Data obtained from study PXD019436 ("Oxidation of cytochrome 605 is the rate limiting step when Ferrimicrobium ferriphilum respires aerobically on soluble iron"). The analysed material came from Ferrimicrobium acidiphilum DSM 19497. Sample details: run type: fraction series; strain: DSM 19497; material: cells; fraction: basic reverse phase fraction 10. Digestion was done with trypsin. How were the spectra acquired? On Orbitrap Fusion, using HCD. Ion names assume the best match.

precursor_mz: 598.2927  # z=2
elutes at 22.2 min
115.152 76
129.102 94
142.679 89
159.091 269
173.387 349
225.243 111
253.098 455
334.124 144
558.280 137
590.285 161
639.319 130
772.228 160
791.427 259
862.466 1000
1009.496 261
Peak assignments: y8 791.427 | y9 862.466 | y10 1009.496 | b2 334.124 | y1-H2O 129.102 | immonium W 159.091
Best hit: WM(ox)AASQSLASK
Est. probability: 90%
Lower-ranked matches: none
Chemical formula: C51H82N14O17S; Theoretical neutral mass: 1194.5703 Da; Error: +0.4 ppm; Bond coverage: 3 of 10; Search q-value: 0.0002; Protein: L-glutamate gamma-semialdehyde dehydrogenase (rocA2, A0A0D8FUP3); Organism: Ferrimicrobium acidiphilum; Measured neutral mass: 1194.571 Da; Residues the ladder does not order: A4-K11